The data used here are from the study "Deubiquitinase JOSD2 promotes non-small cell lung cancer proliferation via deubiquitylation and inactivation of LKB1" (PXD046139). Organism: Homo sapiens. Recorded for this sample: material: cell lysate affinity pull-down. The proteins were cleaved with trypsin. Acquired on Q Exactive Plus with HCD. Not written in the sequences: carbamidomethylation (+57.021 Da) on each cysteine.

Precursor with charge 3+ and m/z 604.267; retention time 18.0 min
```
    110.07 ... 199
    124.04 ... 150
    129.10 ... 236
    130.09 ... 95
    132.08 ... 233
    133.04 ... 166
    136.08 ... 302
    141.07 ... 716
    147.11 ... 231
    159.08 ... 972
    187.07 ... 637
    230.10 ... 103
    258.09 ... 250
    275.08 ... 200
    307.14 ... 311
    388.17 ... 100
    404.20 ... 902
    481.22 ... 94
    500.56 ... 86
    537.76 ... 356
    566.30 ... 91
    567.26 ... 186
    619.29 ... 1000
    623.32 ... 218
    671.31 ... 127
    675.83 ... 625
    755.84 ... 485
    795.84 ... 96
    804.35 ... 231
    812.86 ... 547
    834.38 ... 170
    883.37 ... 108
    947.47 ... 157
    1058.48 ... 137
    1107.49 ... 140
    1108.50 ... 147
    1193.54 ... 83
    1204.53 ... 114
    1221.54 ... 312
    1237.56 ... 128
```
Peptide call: GENCLYLHNE[Methyl]YPCK - 0.85 or anything else - 0.15
Intensity explained: 73%; Backbone bonds with an ion: 10 of 13; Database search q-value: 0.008; Protein: Zinc finger CCCH domain-containing protein 8 (ZC3H8, Q8N5P1); Protein positions: 237-250; Measured neutral mass: 1809.779 Da
Peak labels: 147.11 y(1) | 307.14 y(2) | 404.20 y(3) | 567.26 y(4) | 481.22 y(7)(2+) | 537.76 y(8)(2+) | 1237.56 y(9) | 619.29 y(9)(2+) | 675.83 y(10)(2+) | 755.84 y(11)(2+) | 812.86 y(12)(2+) | 187.07 b(2) | 129.10 y(1)-18 | 130.09 y(1)-17 | 804.35 y(12)-17(2+) | 159.08 a(2) | 230.10 internal PC-28 | 258.09 internal PC | 275.08 internal NC | 388.17 internal NCL | 110.07 imm(H) | 133.04 imm(C(cam)) | 136.08 imm(Y)